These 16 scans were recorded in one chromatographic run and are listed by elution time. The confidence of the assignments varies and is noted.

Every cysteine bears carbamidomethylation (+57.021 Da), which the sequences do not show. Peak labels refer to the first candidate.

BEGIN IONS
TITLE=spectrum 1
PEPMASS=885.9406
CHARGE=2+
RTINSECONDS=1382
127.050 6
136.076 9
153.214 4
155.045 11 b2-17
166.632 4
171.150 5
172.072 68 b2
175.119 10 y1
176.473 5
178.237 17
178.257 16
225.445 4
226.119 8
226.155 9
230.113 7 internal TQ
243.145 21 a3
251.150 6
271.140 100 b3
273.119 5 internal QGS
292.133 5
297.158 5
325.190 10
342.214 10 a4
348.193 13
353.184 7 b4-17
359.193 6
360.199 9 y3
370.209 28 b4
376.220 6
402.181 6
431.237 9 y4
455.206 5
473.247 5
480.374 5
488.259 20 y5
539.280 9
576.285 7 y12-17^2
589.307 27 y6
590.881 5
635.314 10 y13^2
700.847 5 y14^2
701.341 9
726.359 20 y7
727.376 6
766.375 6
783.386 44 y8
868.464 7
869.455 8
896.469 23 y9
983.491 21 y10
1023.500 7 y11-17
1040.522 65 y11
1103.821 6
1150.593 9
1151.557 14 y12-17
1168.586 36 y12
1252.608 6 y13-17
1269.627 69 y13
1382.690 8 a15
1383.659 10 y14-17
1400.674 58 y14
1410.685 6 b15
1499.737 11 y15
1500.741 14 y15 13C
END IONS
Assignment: GNVVMTQGSLGHTGAQGR at M+1 (high)

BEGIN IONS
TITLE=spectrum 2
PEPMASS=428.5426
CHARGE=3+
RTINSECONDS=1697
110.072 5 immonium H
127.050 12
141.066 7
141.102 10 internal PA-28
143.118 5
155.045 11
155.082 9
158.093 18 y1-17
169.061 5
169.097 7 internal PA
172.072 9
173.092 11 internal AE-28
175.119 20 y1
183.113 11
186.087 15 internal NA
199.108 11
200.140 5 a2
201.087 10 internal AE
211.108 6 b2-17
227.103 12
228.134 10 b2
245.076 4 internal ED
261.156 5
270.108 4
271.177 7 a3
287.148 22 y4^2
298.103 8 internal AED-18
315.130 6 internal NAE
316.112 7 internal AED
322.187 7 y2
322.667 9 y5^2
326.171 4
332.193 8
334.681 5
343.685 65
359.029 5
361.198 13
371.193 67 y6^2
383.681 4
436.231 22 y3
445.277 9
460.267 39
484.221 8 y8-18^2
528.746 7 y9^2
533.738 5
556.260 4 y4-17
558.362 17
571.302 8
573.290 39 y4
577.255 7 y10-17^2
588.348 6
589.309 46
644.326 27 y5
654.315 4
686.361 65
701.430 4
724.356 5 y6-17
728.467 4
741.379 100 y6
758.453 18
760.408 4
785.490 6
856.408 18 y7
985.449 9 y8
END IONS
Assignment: INAEDPAHNFR (high)

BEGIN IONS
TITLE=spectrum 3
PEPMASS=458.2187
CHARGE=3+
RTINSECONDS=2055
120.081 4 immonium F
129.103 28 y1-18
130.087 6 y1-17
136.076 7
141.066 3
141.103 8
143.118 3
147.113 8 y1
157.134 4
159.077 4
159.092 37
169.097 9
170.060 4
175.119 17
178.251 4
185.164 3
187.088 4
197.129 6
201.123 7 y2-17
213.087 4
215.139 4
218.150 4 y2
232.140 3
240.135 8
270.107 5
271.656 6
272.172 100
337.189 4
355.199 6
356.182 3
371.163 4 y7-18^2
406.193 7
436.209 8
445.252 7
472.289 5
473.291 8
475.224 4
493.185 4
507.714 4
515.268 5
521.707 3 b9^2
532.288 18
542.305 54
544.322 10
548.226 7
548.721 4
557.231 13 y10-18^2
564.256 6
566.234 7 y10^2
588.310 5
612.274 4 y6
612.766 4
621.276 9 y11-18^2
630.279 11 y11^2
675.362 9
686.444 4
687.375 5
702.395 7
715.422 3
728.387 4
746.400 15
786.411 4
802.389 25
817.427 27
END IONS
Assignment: LKEQDFDGAIAK and a calcium ion in place of two protons (+37.947 Da), position not fixed by the fragments (low)

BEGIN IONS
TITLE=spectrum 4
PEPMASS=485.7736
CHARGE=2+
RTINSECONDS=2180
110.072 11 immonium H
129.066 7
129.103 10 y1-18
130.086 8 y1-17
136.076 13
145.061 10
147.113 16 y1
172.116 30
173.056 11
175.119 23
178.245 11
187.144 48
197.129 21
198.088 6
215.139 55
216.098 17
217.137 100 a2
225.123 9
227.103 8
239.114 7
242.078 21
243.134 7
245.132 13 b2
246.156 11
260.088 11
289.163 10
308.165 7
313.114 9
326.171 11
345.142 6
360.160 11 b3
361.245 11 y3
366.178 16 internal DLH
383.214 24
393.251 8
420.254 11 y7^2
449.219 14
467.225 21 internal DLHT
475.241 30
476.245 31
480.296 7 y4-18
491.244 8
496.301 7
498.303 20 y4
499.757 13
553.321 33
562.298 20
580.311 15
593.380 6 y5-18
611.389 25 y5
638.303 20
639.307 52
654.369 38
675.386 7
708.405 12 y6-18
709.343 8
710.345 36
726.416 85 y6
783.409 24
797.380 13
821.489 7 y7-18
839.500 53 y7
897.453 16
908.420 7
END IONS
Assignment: MLDLHTIK (high)

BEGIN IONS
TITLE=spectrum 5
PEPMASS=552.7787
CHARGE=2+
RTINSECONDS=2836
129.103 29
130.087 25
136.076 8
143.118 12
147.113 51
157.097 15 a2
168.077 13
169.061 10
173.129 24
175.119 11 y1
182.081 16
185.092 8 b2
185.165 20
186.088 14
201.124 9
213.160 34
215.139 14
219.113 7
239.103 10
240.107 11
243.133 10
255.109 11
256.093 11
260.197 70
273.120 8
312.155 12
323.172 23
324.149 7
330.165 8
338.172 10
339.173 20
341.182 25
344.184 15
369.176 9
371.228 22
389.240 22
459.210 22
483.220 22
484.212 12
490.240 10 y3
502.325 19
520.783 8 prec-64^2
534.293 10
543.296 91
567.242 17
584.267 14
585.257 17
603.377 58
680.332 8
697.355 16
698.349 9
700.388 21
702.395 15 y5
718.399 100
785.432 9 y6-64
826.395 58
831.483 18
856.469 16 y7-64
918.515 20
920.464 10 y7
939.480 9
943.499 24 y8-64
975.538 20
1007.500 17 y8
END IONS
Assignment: PSAM(ox)VIWER (medium)

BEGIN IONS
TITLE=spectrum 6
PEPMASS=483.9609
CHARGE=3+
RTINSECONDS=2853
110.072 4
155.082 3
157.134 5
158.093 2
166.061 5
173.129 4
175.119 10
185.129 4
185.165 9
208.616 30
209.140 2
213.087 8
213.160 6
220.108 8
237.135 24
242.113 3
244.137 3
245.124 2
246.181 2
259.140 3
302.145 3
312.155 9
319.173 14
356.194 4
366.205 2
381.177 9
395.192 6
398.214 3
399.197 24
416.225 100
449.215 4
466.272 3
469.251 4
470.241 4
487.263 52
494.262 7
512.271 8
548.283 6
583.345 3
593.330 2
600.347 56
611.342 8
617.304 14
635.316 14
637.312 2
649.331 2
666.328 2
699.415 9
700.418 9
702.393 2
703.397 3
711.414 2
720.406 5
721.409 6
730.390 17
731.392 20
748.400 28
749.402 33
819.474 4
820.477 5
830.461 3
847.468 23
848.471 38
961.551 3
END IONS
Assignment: no peptide assigned

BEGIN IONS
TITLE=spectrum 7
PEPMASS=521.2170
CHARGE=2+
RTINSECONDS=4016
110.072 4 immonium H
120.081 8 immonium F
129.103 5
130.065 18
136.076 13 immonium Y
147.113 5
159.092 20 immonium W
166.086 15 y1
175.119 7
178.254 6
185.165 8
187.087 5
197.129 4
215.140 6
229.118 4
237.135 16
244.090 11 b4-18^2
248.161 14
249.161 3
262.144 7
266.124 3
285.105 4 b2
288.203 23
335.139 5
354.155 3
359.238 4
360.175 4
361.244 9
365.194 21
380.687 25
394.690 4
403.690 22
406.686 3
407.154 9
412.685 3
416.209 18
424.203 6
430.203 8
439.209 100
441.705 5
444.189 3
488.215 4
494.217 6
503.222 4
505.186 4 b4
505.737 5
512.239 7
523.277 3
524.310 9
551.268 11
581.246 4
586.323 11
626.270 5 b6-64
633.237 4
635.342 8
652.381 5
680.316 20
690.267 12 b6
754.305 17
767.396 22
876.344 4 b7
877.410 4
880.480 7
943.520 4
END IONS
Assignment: M(ox)HGYQGWF (medium)

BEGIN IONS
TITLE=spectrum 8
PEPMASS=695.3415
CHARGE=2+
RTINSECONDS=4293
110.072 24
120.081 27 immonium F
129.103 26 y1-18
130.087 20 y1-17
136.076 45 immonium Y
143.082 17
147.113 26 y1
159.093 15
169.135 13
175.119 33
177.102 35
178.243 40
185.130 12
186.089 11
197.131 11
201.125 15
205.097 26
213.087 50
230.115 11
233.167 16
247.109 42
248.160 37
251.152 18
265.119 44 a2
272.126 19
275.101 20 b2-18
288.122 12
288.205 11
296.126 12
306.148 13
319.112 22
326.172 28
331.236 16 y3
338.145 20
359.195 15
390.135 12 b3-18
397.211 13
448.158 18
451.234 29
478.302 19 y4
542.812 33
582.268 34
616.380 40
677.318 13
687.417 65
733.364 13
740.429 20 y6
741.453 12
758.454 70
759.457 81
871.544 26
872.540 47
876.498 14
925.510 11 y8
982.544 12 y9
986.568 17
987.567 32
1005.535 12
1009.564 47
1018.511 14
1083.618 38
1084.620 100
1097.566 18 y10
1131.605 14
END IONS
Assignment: EYN(deam)GGQYVFAIK (medium)

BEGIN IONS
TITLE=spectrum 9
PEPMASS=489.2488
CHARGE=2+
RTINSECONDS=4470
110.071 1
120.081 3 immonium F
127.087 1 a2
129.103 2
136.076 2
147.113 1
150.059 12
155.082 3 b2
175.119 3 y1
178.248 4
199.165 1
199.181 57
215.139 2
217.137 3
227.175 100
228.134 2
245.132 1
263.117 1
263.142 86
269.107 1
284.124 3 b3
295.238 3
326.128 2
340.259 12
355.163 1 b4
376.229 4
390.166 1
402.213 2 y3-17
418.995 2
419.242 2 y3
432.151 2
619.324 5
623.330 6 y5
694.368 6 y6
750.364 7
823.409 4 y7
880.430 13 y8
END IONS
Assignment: PGEAGFPFR (fairly high)

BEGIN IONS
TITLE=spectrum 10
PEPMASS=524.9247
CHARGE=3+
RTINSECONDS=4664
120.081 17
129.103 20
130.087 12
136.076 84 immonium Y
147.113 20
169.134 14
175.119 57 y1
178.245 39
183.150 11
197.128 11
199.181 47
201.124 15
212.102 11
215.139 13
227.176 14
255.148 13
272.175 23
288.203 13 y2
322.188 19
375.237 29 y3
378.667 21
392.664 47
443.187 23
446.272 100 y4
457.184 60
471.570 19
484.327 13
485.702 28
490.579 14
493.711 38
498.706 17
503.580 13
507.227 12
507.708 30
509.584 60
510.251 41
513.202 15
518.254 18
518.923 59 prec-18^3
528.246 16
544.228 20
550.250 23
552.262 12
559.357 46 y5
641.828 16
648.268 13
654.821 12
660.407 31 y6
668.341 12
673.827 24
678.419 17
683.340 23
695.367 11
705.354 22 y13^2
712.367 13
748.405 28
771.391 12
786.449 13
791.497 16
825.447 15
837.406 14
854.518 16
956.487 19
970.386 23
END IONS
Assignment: YGSVLPEETLASIR plus a calcium ion in place of two protons (+37.947 Da), site not determined (fairly high)

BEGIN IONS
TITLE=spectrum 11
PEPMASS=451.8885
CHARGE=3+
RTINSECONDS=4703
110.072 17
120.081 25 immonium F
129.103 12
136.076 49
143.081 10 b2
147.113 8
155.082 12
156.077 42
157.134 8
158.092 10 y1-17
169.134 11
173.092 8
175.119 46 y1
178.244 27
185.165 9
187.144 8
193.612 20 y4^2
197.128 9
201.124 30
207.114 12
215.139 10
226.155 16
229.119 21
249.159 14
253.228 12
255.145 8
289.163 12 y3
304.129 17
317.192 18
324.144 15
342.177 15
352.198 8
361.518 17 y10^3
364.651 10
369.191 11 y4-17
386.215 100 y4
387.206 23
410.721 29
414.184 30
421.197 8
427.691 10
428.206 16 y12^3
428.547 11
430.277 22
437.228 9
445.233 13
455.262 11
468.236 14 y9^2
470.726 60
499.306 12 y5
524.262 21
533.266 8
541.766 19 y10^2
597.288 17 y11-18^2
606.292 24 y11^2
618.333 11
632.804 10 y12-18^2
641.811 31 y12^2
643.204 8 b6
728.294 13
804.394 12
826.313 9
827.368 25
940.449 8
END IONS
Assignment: AAEFDALVIPGGR, carrying a calcium ion in place of two protons (+37.947 Da) at an undetermined site (fairly high)

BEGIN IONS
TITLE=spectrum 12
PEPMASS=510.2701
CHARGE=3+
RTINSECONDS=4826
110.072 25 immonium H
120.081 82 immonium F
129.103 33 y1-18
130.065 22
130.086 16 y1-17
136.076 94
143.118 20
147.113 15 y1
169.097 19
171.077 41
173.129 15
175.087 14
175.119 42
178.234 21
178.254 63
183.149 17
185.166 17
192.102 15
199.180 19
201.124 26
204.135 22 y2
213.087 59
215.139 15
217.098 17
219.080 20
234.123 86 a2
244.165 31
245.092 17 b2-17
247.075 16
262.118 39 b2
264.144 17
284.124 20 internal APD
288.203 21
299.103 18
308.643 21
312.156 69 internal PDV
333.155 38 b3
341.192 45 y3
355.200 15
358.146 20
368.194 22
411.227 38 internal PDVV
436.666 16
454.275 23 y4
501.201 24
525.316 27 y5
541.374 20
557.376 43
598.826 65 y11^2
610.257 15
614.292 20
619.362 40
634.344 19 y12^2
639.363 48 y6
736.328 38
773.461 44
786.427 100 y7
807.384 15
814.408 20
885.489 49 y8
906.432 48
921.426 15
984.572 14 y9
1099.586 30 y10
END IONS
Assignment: NFAPDVVFNALHGK (high)

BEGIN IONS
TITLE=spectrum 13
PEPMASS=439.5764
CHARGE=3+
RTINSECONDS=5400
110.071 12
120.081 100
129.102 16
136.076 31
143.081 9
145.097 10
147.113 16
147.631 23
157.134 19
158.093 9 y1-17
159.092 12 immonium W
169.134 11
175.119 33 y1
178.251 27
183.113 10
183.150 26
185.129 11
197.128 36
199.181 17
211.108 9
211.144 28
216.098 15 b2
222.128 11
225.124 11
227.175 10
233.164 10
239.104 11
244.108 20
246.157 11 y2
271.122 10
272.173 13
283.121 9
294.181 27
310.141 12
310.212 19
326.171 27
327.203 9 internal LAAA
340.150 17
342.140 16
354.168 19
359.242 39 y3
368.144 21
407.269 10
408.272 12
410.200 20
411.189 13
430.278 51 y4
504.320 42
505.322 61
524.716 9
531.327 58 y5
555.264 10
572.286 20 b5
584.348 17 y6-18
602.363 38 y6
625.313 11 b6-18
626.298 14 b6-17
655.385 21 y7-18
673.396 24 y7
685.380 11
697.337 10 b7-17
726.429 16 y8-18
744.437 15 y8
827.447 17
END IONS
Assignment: NTGWLAAATALAR at M+1 (high)

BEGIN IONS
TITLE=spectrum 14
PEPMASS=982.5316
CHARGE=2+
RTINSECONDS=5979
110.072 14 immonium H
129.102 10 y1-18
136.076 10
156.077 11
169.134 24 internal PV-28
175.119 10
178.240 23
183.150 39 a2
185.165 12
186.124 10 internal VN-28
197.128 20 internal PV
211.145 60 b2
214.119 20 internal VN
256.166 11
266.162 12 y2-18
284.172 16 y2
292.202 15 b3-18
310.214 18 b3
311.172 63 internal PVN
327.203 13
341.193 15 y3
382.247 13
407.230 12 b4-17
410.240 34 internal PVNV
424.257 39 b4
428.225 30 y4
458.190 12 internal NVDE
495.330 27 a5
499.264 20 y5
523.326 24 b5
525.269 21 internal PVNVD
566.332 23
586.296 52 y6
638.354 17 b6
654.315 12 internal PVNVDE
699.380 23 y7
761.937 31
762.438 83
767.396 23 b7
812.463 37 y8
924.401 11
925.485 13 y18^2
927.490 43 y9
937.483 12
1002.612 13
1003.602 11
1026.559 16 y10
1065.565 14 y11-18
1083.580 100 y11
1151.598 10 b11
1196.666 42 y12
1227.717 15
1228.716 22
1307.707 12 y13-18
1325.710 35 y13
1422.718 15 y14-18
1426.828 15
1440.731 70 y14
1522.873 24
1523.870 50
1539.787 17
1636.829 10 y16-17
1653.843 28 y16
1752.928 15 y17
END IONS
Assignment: LPVNVDELGVDLLSASGHK at M+1 (high)

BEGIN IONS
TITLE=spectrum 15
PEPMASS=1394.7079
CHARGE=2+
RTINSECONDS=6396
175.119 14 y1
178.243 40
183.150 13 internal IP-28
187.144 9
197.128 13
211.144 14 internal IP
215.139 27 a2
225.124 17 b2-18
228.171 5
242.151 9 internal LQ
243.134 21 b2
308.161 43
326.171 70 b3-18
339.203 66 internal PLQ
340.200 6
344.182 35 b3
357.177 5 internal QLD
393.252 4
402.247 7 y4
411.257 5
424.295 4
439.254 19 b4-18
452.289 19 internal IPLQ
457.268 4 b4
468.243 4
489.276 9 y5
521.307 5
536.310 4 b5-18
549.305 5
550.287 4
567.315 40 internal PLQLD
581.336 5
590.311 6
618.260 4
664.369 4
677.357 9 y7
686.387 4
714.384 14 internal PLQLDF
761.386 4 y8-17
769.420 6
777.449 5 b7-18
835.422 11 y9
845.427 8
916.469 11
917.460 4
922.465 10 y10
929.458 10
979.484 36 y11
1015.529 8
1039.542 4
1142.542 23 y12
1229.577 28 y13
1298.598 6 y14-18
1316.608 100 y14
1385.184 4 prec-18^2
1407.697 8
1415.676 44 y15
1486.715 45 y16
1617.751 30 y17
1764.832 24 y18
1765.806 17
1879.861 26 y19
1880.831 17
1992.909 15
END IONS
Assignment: EITIPLQLDFMAVSSYGSGTSTSGAVR at M+1 (high)

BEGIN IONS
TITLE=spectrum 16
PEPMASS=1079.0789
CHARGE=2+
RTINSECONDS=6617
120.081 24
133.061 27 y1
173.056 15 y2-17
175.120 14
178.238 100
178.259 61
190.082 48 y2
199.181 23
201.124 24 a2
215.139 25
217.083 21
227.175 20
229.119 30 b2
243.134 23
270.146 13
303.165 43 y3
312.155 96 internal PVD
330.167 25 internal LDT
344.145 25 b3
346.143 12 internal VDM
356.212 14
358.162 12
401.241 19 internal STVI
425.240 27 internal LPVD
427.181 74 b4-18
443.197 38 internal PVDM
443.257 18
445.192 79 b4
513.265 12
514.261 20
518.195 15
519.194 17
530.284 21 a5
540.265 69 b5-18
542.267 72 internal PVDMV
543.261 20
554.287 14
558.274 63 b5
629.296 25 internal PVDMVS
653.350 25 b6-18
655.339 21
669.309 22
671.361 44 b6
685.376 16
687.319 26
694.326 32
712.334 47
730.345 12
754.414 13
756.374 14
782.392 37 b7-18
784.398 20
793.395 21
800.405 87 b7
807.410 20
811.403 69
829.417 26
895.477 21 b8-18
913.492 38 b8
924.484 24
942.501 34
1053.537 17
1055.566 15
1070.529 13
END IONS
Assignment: DLDTLLELPVDMVSTVIIGN (high)

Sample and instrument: Species sampled: Moorella thermoacetica ATCC 39073. Recorded for this sample: strain: ATCC 39073. Cleavage enzyme: trypsin. Instrument used: Orbitrap Fusion Lumos. Fragmentation used: HCD.